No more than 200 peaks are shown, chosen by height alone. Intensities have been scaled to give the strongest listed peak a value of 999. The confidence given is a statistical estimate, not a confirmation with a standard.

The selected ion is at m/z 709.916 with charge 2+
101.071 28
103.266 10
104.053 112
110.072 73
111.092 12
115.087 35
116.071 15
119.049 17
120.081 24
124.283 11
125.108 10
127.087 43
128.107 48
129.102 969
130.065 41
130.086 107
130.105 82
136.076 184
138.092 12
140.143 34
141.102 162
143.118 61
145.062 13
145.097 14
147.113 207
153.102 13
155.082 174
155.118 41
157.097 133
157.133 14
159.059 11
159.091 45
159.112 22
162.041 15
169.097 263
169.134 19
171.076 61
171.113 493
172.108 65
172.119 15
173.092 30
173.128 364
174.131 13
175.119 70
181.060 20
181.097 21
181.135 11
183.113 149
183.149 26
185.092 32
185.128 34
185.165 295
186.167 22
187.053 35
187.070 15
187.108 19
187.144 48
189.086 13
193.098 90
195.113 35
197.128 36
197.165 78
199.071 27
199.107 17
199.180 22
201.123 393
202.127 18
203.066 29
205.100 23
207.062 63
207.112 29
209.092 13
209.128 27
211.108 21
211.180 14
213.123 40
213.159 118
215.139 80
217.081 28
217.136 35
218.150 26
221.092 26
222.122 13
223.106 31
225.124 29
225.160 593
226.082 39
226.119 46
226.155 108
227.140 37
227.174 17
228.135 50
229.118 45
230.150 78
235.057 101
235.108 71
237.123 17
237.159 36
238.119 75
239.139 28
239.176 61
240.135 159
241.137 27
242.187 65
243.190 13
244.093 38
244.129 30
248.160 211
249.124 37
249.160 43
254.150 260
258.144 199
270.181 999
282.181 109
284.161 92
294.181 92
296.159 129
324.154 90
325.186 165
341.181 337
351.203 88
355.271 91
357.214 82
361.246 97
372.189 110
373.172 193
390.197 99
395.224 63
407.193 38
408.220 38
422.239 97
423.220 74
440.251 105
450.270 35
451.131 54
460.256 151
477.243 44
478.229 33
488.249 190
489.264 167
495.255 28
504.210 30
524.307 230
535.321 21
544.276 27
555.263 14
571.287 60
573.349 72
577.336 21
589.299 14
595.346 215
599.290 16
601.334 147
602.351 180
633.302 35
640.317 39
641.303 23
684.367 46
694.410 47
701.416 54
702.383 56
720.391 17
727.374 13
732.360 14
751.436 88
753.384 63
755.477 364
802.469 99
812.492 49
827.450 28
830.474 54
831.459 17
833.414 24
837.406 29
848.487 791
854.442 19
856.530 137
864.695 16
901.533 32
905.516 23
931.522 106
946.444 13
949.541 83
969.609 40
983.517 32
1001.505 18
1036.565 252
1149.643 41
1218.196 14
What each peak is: 129.10 = y(1)-H2O | 130.09 = y(1)-NH3 | 130.11 = y(1)-H2O iso1 | 136.08 = immonium Y | 143.12 = a(2) | 147.11 = y(1) | 153.10 = b(2)-H2O | 171.11 = b(2) | 228.14 = internal GVA | 230.15 = y(2)-H2O | 242.19 = a(3) | 243.19 = a(3) iso1 | 248.16 = y(2) | 254.15 = internal PGV | 270.18 = b(3) | 325.19 = internal PGVA | 357.21 = internal GVIS | 361.25 = y(3) | 488.25 = internal PGVAY | 524.31 = y(4) | 577.34 = y(5)-H2O | 595.35 = y(5) | 601.33 = internal PGVAYL | 694.41 = y(6) | 751.44 = y(7) | 830.47 = y(8)-H2O | 831.46 = y(8)-NH3 | 848.49 = y(8) | 931.52 = y(9)-H2O | 949.54 = y(9) | 1036.57 = y(10) | 1149.64 = y(11)
ID: LGVISTPGVAYLTK
Assignment confidence: 0.99
Molecular formula: C66H111N15O19
Share of listed intensity explained: 39%
Source protein: Phosphoglucosamine mutase (glmM, A0A0B6APV2)
Residues: 74-87
Organism: Priestia megaterium
Neutral mass: 1417.817 Da
Residues whose order the peaks leave open: L1-G2
Looks chimeric with: LSVTAGNTAGVSPAVTVIVQDK, 3+, precursor 709.73. Ions: 201.12 = b(2) | 390.20 = y(3) | 489.26 = y(4) | 602.35 = y(5) | 701.42 = y(6) | 802.47 = y(7) | 901.53 = y(8)

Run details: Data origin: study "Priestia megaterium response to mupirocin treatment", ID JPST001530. This one is from Priestia megaterium NBRC 15308 = ATCC 14581. The proteins had been digested by trypsin. The experiment used Q Exactive as its mass spectrometer.